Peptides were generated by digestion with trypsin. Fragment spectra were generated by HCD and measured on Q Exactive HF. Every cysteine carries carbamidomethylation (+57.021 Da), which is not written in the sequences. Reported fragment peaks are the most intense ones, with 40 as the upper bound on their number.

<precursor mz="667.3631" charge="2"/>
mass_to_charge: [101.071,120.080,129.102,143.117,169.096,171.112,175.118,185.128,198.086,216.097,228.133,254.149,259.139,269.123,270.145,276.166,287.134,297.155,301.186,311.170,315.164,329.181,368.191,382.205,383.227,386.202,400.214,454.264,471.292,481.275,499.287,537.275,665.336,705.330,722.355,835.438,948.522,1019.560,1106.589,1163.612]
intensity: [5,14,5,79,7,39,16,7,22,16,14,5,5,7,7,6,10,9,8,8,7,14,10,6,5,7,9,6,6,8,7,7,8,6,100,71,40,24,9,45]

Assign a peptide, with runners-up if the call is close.
AVGSALIGQNFTR - 0.99

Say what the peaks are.
101.071: Q immonium
120.080: F immonium
143.117: a(2)
171.112: b(2)
175.118: y(1)
185.128: AL internal
198.086: GSA-H2O internal
216.097: GSA internal
228.133: b(3)
259.139: y(2)-NH3
276.166: y(2)
297.155: b(4)-H2O
315.164: b(4)
329.181: GSAL internal
368.191: b(5)-H2O
386.202: b(5)
471.292: a(6)
481.275: b(6)-H2O
499.287: b(6)
537.275: y(4)
665.336: y(5)
705.330: y(6)-NH3
722.355: y(6)
835.438: y(7)
948.522: y(8)
1019.560: y(9)
1106.589: y(10)
1163.612: y(11)

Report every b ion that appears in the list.
b2, b3, b4, b5 and b6.

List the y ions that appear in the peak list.
y1, y2, y4, y5, y6, y7, y8, y9, y10 and y11.

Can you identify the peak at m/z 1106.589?
The peak at m/z 1106.589 is assigned to y(10), which represents the last 10 residues (SALIGQNFTR), charge 1+.

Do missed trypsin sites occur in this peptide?
The peptide contains none.